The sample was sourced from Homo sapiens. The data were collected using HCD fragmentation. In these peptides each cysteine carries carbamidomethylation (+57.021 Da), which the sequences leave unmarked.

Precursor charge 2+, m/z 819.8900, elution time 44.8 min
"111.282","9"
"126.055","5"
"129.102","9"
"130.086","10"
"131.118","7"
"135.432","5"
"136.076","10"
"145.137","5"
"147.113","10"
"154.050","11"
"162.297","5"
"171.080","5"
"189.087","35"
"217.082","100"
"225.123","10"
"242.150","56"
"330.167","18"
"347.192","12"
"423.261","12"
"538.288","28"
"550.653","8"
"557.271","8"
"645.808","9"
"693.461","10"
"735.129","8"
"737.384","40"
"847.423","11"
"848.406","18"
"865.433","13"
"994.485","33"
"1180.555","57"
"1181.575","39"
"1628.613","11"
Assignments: 217.082 (b2); 1180.555 (y9); 242.150 (int LQ); 737.384 (y6); 189.087 (a2); 994.485 (y8); 538.288 (y4); 330.167 (b3); 423.261 (y3); 130.086 (y1-NH3); 136.076 (Imm-Y); 147.113 (y1); 129.102 (y1-H2O); 645.808 (y10-H2O++); 557.271 (int ELQW)
Candidates, best first:
  SELQWEQAQDYLK isolated at M+1 - 75%
  SELQ[+0.9840]WEQAQDYLK - 15%
Protein: Matrilysin (MMP7, P09237); Residues: 28-40; Observed mass: 1637.765 Da (M+1 peak)